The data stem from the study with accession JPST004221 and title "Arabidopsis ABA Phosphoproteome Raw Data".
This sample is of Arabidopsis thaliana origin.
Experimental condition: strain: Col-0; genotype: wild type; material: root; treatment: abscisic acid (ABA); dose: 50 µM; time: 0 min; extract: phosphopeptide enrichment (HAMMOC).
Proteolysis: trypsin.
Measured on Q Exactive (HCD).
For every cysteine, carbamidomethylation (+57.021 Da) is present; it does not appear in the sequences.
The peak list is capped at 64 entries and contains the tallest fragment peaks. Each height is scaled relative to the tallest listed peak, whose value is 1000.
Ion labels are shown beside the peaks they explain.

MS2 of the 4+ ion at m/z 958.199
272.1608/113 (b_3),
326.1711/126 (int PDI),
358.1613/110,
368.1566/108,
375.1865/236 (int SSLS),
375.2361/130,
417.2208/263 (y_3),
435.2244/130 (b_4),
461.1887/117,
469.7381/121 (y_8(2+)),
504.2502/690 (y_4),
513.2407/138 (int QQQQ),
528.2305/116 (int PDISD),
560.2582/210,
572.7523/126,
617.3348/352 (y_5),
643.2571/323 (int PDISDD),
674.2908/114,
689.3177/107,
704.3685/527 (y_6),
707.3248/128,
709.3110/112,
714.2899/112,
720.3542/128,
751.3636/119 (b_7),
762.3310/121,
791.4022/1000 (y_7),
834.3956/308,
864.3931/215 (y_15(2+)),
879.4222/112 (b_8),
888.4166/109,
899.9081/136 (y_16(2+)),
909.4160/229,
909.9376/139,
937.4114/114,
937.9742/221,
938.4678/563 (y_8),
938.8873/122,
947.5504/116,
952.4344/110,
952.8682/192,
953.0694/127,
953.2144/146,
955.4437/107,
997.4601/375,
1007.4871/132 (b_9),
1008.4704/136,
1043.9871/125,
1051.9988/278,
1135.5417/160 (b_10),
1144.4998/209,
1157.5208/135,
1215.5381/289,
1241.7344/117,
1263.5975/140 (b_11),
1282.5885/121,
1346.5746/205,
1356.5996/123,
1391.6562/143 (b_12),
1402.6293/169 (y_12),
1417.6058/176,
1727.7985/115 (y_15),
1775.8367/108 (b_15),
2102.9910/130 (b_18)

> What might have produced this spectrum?
TGLYSTQQQQQQQQQQQAPDISDDFFSSLSNQR, probability 0.99

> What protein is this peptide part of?
Clathrin interactor EPSIN 1 (EPSIN1, Q8VY07), residues 520 to 552; number of other genes with the same peptide: 2.